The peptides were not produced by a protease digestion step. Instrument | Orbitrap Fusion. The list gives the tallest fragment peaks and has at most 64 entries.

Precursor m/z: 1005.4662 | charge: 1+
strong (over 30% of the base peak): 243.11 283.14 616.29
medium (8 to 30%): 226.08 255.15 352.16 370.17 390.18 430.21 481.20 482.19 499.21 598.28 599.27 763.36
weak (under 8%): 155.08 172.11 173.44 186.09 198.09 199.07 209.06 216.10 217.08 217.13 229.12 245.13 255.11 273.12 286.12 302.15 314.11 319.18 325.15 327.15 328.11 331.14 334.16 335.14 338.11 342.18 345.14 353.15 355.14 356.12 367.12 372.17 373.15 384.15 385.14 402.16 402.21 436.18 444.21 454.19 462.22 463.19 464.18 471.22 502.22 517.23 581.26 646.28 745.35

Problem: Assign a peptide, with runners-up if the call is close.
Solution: NQFPGQSEV, 0.99

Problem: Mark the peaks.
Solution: 155.08 -> internal PG, 186.09 -> internal GQ, 198.09 -> internal QS-H2O, 199.07 -> internal SE-H2O, 216.10 -> internal QS, 217.08 -> internal SE, 217.13 -> internal FP-CO, 229.12 -> y2-H2O, 243.11 -> b2, 245.13 -> internal FP, 255.11 -> internal GQS-H2O, 273.12 -> internal GQS, 283.14 -> internal PGQ, 302.15 -> internal FPG, 334.16 -> y3, 345.14 -> internal QSE, 370.17 -> internal PGQS, 390.18 -> b3, 402.16 -> internal GQSE, 430.21 -> internal QFPG, 444.21 -> y4-H2O, 462.22 -> y4, 499.21 -> internal PGQSE, 502.22 -> y5-NH3, 598.28 -> y6-H2O, 599.27 -> y6-NH3, 616.29 -> y6, 745.35 -> y7-H2O, 763.36 -> y7

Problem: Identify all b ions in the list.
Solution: b2 and b3.

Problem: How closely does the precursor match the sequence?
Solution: Calc. m/z 1005.4636, error +2.6 ppm.